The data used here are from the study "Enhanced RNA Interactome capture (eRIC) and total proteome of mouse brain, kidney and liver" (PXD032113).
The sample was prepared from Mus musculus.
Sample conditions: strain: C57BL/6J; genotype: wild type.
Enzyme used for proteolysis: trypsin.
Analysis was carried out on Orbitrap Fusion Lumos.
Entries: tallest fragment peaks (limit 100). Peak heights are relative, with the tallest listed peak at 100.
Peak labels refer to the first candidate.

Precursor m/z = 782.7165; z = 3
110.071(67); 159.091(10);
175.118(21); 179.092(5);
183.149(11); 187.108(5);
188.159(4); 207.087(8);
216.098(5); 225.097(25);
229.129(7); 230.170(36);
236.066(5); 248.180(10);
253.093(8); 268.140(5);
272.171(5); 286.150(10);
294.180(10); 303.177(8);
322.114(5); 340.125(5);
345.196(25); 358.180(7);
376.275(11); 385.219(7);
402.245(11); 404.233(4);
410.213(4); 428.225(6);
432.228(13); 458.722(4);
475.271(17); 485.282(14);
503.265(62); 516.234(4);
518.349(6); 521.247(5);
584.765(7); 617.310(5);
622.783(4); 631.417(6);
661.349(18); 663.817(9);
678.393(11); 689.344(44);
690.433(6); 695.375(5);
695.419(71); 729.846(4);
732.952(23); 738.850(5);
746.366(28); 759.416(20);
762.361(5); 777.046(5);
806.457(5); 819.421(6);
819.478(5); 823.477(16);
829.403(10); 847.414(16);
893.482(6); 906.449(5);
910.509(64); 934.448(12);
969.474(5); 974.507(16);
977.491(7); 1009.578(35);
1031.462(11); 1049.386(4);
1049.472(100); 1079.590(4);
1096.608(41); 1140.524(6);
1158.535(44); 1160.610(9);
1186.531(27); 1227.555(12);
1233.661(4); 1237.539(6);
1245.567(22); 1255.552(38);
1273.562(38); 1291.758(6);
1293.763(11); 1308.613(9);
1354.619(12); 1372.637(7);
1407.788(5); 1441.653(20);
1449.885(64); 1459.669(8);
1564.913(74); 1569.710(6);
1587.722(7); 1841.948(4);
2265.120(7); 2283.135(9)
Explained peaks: 175.118 [y1], 303.177 [y2], 402.245 [y3], 759.416 [y6], 974.507 [y8], 1160.610 [y10], 829.403 [y15²⁺], 345.196 [b1], 432.228 [b2], 503.265 [b3], 689.344 [b4], 746.366 [b5], 847.414 [b6], 934.448 [b7], 1049.472 [b8], 1186.531 [b9], 1273.562 [b10], 1372.637 [b11], 1459.669 [b12], 1587.722 [b13], 286.150 [y2-NH3], 385.219 [y3-NH3], 485.282 [y4-CH4SO], 695.419 [y6-CH4SO], 823.477 [y7-CH4SO], 910.509 [y8-CH4SO], 1009.578 [y9-CH4SO], 1096.608 [y10-CH4SO], 1233.661 [y11-CH4SO], 1031.462 [b8-H2O], 584.765 [b9-H2O²⁺], 1255.552 [b10-H2O], 1354.619 [b11-H2O], 1441.653 [b12-H2O], 1569.710 [b13-H2O], 404.233 [a2], 475.271 [a3], 661.349 [a4], 819.421 [a6], 906.449 [a7], 1158.535 [a9], 1245.567 [a10], 777.046 [parent-NH3³⁺], 187.108 [int. SV], 207.087 [int. HS-H2O], 216.098 [int. SQ], 225.097 [int. HS], 253.093 [int. DH], 322.114 [int. SDH-H2O], 340.125 [int. SDH], 358.180 [int. PIM(ox)], 110.071 [Imm-H], 159.091 [Imm-W], 230.170 [tag ion]
Call: (tmt)-DSAWGTSDHSVSQPIM(ox)VQR (very strong, 99%)
Modified residues: a TMT 6/10/11-plex tag on the N-terminus and oxidation on M16
Theoretical neutral mass: 2345.1273 Da
Precursor error: +0.2 ppm
Protein: Pumilio homolog 1 (Pum1, Q80U78)
Protein positions: 174-192
Measured neutral mass: 2345.128 Da
Order not shown by the fragments: P14-M16